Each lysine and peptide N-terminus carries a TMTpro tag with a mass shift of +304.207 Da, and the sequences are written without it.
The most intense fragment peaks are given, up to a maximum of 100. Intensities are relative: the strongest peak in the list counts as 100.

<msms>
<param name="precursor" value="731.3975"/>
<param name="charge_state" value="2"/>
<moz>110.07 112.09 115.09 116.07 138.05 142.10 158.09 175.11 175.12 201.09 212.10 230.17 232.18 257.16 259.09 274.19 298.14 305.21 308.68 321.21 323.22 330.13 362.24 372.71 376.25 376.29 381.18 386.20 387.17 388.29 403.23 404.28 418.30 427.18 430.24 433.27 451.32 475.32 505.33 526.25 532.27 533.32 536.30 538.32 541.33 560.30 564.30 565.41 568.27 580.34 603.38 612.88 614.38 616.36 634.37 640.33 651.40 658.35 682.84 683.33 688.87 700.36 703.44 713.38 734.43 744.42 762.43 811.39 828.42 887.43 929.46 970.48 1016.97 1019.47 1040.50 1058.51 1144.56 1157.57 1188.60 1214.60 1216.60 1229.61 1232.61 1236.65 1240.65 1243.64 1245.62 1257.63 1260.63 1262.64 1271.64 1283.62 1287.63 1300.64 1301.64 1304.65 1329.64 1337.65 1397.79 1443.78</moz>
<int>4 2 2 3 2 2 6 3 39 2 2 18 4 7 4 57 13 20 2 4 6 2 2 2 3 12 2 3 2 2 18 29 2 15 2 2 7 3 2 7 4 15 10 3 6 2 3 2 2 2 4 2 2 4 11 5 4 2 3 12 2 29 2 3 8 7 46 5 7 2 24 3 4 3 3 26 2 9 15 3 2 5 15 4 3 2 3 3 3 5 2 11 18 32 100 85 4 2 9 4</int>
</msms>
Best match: VETQPAEEVR
P(correct): 0.99
Matched intensity: 48%; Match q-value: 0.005; Protein's organism: Mus musculus; Specificity: one end was not made by the enzyme
Annotation: [(112.09, "imm R-NH3"), (158.09, "y1-NH3"), (175.12, "y1"), (201.09, "int. AE"), (257.16, "y2-NH3"), (259.09, "int. EE"), (274.19, "y2"), (298.14, "int. PAE"), (305.21, "cleaved tag"), (330.13, "int. AEE"), (376.29, "a1"), (386.20, "y3-NH3"), (403.23, "y3"), (404.28, "b1"), (427.18, "int. PAEE"), (505.33, "a2"), (526.25, "int. PAEEV"), (532.27, "y4"), (533.32, "b2"), (616.36, "b3-H2O"), (634.37, "b3"), (683.33, "y6-NH3"), (700.36, "y6"), (734.43, "a4"), (744.42, "b4-H2O"), (762.43, "b4"), (811.39, "y7-NH3"), (828.42, "y7"), (929.46, "y8"), (1040.50, "y9-H2O"), (1058.51, "y9"), (1188.60, "b8")]

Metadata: Organism: Mus musculus. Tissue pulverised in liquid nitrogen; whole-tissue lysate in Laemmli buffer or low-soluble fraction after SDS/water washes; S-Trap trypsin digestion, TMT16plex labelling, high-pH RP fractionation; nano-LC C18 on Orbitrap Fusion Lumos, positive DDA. Conditions of this sample: strain: C57BL/6J; genotype: wild type; mixed in run: ages 6, 15, 24 and 30 months. The digesting enzyme was trypsin. What were the spectra measured on? Orbitrap Fusion Lumos.